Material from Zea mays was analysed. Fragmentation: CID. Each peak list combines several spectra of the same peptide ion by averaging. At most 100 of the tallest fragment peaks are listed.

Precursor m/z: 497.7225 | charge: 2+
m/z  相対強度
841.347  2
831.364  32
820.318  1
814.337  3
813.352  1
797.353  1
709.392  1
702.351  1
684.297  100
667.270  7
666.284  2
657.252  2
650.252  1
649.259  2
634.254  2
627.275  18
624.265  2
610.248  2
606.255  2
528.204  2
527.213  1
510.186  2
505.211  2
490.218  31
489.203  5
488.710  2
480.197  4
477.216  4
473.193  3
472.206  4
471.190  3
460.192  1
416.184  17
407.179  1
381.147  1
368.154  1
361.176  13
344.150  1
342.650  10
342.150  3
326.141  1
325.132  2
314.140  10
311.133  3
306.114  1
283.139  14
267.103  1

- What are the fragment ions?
  y3 +GER 361.176 | y4 +E 490.218 | y5 +H 627.275 | y5^2 314.140 | y6 +G 684.297 | y6^2 342.650 | y7 +F 831.364 | y7^2 416.184 | b2 +YF 311.133 | b3 +G 368.154 | b4 +H 505.211 | b5 +E 634.254 | b7 +GE 820.318 | y3-NH3 344.150 | y4-H2O 472.206 | y4-NH3 473.193 | y5-NH3 610.248 | y6-H2O 666.284 | y6-NH3 667.270 | y7-H2O 813.352 | y7-NH3 814.337 | y7-H2O^2 407.179 | a2 283.139 | a4 477.216 | a5 606.255 | precursor-H2O^2 488.710 | precursor-NH3^2 489.203 | internal HE 267.103 | internal FGH 342.150 | internal GHEG 381.147 | internal FGHE 471.190

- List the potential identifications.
  1. YFGHEGER (prob. 99%)

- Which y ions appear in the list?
  y3, y4, y5, y6 and y7.

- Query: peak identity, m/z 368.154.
  That's b3 at m/z 368.154, in other words the first 3 residues (YFG), charge 1+.